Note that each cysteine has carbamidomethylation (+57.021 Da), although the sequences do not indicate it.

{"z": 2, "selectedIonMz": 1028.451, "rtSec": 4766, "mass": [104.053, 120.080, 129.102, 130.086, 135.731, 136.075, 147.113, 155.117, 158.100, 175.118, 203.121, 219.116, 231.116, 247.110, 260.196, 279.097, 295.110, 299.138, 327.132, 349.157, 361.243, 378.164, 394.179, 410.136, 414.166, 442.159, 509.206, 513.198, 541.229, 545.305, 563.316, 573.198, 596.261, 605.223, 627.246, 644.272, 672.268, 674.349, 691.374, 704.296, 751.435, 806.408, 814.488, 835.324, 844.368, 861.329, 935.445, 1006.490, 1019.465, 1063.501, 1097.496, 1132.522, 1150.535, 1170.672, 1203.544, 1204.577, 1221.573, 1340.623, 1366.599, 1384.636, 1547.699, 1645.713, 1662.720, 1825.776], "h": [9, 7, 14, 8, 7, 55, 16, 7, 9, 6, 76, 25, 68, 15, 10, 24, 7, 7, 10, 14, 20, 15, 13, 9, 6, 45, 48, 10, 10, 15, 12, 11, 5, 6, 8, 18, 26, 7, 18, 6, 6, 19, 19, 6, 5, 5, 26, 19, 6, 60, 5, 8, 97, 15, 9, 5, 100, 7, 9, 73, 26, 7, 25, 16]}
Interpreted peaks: 104.053: immonium M, 129.102: y1-18, 130.086: y1-17, 136.075: immonium Y, 147.113: y1, 203.121: a2, 231.116: b2, 260.196: y2, 279.097: int. YD, 299.138: int. YY-28, 327.132: int. YY, 361.243: y3, 378.164: int. VYD, 394.179: b3, 442.159: int. YDY, 509.206: b4, 513.198: int. DYYA, 541.229: int. VYDY, 545.305: y4-18, 563.316: y4, 605.223: int. YDYY, 644.272: a5, 672.268: b5, 674.349: y5-17, 691.374: y5, 806.408: y6, 835.324: b6, 935.445: y7, 1006.490: y8, 1063.501: y9, 1132.522: y10-18, 1150.535: y10, 1221.573: y11, 1384.636: y12, 1547.699: y13, 1662.720: y14, 1825.776: y15
Suggested sequence: MVYDYYASGAEDQW(ox)TLK
Certainty: 90%
Elemental formula: C93H130N20O31S | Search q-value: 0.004 | Residues whose order the peaks leave open: M1-V2

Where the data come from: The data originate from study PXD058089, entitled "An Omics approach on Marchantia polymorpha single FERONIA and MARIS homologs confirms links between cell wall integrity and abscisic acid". Organism: Marchantia polymorpha. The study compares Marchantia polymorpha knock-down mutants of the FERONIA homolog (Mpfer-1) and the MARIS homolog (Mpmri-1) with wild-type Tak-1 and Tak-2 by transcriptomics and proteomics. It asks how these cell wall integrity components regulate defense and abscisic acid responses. Sample conditions: run type: fraction series; material: thallus with rhizoids; pooled conditions: Tak-1, Tak-2, Mpfer-1, Mpmri-1; extract: strong cation exchange fractionation; fraction: SCX fraction 6. The proteins had been digested by trypsin. Acquired on Q Exactive Plus with HCD.